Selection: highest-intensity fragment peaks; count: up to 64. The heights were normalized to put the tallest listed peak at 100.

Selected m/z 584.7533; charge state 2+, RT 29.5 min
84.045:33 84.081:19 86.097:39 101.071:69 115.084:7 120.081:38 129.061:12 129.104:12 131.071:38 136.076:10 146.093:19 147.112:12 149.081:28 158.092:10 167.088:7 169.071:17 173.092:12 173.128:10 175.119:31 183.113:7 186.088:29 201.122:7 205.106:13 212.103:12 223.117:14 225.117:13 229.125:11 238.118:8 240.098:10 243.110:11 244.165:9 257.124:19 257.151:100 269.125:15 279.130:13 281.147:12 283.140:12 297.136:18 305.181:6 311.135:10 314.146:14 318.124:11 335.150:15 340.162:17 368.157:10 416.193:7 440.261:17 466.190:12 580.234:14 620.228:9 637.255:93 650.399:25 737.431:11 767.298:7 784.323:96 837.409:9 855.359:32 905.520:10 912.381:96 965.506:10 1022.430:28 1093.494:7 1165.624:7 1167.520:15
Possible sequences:
#1 AGQGAFGNMC[+57.0215]R [near certain, 99%]
Mass error: +0.6 ppm; Explained intensity: 49%; Bonds covered: 8 of 10; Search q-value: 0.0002; Observed mass: 1167.492 Da; Residues whose order the peaks leave open: A1-Q3
Peak identities:
84.045 33 Imm-Q-NH3
84.081 19 ?
86.097 39 ?
101.071 69 a2
115.084 7 ?
120.081 38 Imm-F
129.061 12 ?
129.104 12 ?
131.071 38 ?
136.076 10 ?
146.093 19 ?
147.112 12 ?
149.081 28 ?
158.092 10 y1-NH3
167.088 7 ?
169.071 17 ?
173.092 12 ?
173.128 10 ?
175.119 31 y1
183.113 7 ?
186.088 29 int. GQ
201.122 7 ?
205.106 13 ?
212.103 12 ?
223.117 14 ?
225.117 13 ?
229.125 11 ?
238.118 8 ?
240.098 10 b3-NH3
243.110 11 int. GQG
244.165 9 ?
257.124 19 b3
257.151 100 ?
269.125 15 ?
279.130 13 ?
281.147 12 ?
283.140 12 ?
297.136 18 ?
305.181 6 ?
311.135 10 ?
314.146 14 b4
318.124 11 y2-NH3
335.150 15 y2
340.162 17 ?
368.157 10 b5-NH3
416.193 7 ?
440.261 17 ?
466.190 12 y3
580.234 14 y4
620.228 9 y5-NH3
637.255 93 y5
650.399 25 ?
737.431 11 ?
767.298 7 y6-NH3
784.323 96 y6
837.409 9 ?
855.359 32 y7
905.520 10 ?
912.381 96 y8
965.506 10 ?
1022.430 28 ?
1093.494 7 ?
1165.624 7 ?
1167.520 15 ?

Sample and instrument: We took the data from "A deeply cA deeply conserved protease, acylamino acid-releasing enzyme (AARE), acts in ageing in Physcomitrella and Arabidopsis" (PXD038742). Conditions of this sample: organism: Physcomitrella patens. Protease used: trypsin. Acquisition was done on Q Exactive.